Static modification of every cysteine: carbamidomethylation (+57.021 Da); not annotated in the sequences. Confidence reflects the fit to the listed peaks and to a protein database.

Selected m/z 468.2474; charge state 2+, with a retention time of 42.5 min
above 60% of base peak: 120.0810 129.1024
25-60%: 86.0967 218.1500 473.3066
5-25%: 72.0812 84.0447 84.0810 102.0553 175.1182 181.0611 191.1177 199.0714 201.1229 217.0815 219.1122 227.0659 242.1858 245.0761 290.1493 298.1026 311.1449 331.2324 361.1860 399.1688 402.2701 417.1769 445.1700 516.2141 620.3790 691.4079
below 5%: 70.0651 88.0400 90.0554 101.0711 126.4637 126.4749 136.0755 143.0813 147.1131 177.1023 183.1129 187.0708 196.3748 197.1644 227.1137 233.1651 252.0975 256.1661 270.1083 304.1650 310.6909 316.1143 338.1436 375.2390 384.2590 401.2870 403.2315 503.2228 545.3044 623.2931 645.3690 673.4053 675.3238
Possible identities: {"EDAFAALKA": "99%"}
PTMs: none
Molecular formula: C42H66N10O14
Monoisotopic mass: 934.4760 Da
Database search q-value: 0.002
Protein: Superoxide dismutase (SMACR_03915, A0A8S9A464)
Location: 237-245
Measured neutral mass: 934.480 Da
Specificity: one end was not made by the enzyme
Order taken from the database: E1-D2
Peak labels: immonium E-H2O = 84.0447, immonium K-NH3 = 84.0810, immonium L/I = 86.0967, immonium D = 88.0400, y1 = 90.0554, a1 = 102.0553, immonium F = 120.0810, internal-AA = 143.0813, internal-DA = 187.0708, internal-AF-CO = 191.1177, y2-NH3 = 201.1229, a2 = 217.0815, y2 = 218.1500, internal-AF = 219.1122, b2-H2O = 227.0659, internal-LK = 242.1858, b2 = 245.0761, internal-AAL = 256.1661, internal-AFA = 290.1493, b3-H2O = 298.1026, y6++ = 310.6909, b3 = 316.1143, y3 = 331.2324, internal-AFAA = 361.1860, y4-H2O = 384.2590, y4 = 402.2701, internal-FAAL = 403.2315, b4-H2O = 445.1700, y5 = 473.3066, b5-H2O = 516.2141, y6 = 620.3790, y7 = 691.4079

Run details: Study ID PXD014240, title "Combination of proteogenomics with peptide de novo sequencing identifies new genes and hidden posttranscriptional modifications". The material is from Sordaria macrospora. Sample conditions: strain: R19027 (wild type); genotype: wild type; genome: PRJNA391581; material: mycelium; time: 7 days; medium: BMM liquid medium; method: trypsin digestion, pH 8. Digestion of the proteins employed trypsin.